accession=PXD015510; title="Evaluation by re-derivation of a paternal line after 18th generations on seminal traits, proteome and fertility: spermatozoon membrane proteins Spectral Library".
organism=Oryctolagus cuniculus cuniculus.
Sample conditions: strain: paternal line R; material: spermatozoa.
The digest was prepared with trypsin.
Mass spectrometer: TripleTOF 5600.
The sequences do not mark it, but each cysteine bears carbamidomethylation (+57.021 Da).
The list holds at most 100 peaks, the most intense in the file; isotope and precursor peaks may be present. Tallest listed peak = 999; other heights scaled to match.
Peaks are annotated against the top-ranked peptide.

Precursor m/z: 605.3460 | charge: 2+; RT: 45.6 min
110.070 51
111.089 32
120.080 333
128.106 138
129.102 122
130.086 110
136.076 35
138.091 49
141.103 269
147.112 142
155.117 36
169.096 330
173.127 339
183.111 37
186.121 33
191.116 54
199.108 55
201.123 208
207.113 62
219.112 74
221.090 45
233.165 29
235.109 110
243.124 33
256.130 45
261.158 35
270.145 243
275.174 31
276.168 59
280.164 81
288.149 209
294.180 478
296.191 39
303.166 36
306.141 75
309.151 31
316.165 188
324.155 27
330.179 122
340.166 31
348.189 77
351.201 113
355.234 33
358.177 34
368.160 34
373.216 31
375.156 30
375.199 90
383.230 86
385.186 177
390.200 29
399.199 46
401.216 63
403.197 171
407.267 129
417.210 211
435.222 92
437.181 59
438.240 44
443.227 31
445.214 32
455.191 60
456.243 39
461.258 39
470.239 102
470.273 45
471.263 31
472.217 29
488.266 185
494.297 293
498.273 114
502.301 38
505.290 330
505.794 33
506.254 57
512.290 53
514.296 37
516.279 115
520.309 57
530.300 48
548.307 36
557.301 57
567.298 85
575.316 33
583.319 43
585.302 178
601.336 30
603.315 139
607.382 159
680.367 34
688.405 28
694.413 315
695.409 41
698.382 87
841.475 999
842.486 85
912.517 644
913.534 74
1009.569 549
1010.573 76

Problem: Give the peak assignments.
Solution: [(147.112, "y1"), (294.180, "y2"), (407.267, "y3"), (494.297, "y4"), (607.382, "y5"), (694.413, "y6"), (841.475, "y7"), (912.517, "y8"), (1009.569, "y9"), (505.290, "y9++"), (201.123, "b2"), (516.279, "b5"), (603.315, "b6"), (129.102, "y1-H2O"), (130.086, "y1-NH3"), (276.168, "y2-H2O"), (183.111, "b2-H2O"), (280.164, "b3-H2O"), (351.201, "b4-H2O"), (498.273, "b5-H2O"), (585.302, "b6-H2O"), (698.382, "b7-H2O"), (173.127, "a2"), (575.316, "a6"), (141.103, "int(PA-CO)"), (169.096, "int(PA)"), (191.116, "int(AF-CO)"), (199.108, "int(TP)"), (207.113, "int(FS-CO)"), (219.112, "int(AF)"), (233.165, "int(IF-CO)"), (235.109, "int(FS)"), (261.158, "int(IF)"), (270.145, "int(TPA)"), (316.165, "int(PAF)"), (330.179, "int(FSL-H2O)"), (348.189, "int(FSL)"), (403.197, "int(PAFS)"), (417.210, "int(TPAF)"), (435.222, "int(FSLS)"), (120.080, "imm. F"), (505.794, "y9++ isotope"), (1010.573, "y9 isotope")]

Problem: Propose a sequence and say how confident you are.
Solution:
  VTPAFSLSIFK (99%)

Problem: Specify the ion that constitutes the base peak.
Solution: The ion y7 accounts for m/z 841.475: the last 7 residues (FSLSIFK), charge 1+.

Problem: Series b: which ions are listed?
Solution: b2, b5 and b6.

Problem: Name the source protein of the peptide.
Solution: Lysosome-associated membrane glycoprotein 1 (LAMP1, G1TRZ2), residues 341 to 351.